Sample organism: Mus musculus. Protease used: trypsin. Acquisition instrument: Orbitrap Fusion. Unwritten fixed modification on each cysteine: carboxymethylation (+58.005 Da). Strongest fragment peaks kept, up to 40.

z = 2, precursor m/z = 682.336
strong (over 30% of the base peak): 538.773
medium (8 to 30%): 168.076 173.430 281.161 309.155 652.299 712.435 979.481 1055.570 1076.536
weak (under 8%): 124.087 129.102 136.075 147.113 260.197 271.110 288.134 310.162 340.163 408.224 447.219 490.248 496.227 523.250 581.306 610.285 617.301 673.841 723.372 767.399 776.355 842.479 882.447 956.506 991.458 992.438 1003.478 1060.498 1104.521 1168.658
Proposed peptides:
1. WTPPDSVVSGYR (0.85)
PTMs: none
Elemental formula: C62H90N16O19
Calculated monoisotopic mass: 1362.6568 Da
Matched intensity: 46%
Backbone bonds with an ion: 5 of 11
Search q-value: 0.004
From protein: Fibronectin (Fn1, P11276)
Protein positions: 926-937
Protein's organism: Mus musculus
Observed mass: 1362.657 Da
Cleavage: one end was not made by the enzyme
Residues whose order the peaks leave open: W1-T2, P4-D5, S6-V7, S9-R12
Fragment assignments: 136.075 Y immonium, 288.134 b2, 490.248 y9 2+, 538.773 y10 2+, 581.306 y5, 767.399 y7, 882.447 b8, 979.481 y9, 1076.536 y10